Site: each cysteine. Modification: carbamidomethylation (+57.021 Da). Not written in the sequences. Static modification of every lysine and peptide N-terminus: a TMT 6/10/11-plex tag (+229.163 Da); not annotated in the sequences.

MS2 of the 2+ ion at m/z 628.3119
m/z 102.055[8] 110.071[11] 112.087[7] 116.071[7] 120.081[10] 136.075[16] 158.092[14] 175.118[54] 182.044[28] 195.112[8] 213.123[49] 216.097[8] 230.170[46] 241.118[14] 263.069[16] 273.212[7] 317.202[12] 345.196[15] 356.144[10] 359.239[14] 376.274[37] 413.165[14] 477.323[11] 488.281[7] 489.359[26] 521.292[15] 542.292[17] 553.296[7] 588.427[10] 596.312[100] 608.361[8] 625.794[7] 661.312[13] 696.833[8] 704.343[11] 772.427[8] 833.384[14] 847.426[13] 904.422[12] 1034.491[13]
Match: DM(ox)FEEALR
Confidence: 0.99
Modified residues: oxidation on M2
Molecular formula: C51[13C]4H87N12[15N]O18S
Mass error: -2.0 ppm
Cleavages seen: 4 of 7
From protein: DNA replication licensing factor MCM4 (Mcm4, P49717)
Location: 837-844
Taxon: Mus musculus
Observed mass: 1254.609 Da
Residues the ladder does not order: M2-E4, A6-L7
Assigned peaks: y1 (175.118); y3 (359.239); y4 (488.281); b1 (345.196); y1-NH3 (158.092); y7-CH4SO (847.426); b4-CH4SO (704.343); b5-CH4SO (833.384); b6-CH4SO (904.422); a1 (317.202); precursor-CH4SO²⁺ (596.312); imm E (102.055); imm R-NH3 (112.087); imm F (120.081); cleaved tag (230.170)

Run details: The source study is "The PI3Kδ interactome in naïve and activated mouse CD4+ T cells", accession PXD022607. Sample origin: Mus musculus. Sample details: material: CD4+ T cell blasts; extract: streptavidin affinity purification; mixed: p110δ-AviTag vs control pull-down, unstimulated vs TCR-stimulated. Protease used: trypsin. The instrument was Q Exactive Plus, and the fragmentation method was HCD.